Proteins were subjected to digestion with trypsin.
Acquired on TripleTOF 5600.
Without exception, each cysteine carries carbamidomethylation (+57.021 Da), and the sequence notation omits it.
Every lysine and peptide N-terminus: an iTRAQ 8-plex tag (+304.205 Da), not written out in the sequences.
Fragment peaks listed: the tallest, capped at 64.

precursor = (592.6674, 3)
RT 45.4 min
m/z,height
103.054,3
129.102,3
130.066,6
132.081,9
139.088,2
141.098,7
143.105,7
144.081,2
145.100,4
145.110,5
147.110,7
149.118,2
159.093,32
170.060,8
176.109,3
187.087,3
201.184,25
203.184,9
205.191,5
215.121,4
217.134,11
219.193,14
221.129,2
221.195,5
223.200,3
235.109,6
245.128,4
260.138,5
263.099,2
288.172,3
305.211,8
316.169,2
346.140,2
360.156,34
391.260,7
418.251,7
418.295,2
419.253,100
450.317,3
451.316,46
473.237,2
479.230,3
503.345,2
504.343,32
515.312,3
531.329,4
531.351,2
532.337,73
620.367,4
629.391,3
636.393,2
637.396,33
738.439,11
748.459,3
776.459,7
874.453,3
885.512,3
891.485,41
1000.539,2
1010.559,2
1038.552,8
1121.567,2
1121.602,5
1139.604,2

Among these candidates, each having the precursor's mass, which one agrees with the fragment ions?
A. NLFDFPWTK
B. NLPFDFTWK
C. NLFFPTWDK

(B)
The counts of b and y ions that match are 6 for A, 12 for B and 3 for C.

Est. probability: 99%
Fragment ions: y1 = 451.316, y2 = 637.396, y3 = 738.439, y4 = 885.512, y5 = 1000.539, b1 = 419.253, b2 = 532.337, b3 = 629.391, b4 = 776.459, b5 = 891.485, b6 = 1038.552, b7 = 1139.604, y2-NH3 = 620.367, b2-NH3 = 515.312, b5-NH3 = 874.453, b7-H2O = 1121.602, a1 = 391.260, a2 = 504.343, a4 = 748.459, a6 = 1010.559, int PF-CO = 217.134, int FD-CO = 235.109, int PF = 245.128, int FD = 263.099, int PFD = 360.156, int LPFD = 473.237, immonium W = 159.093, whole tag = 305.211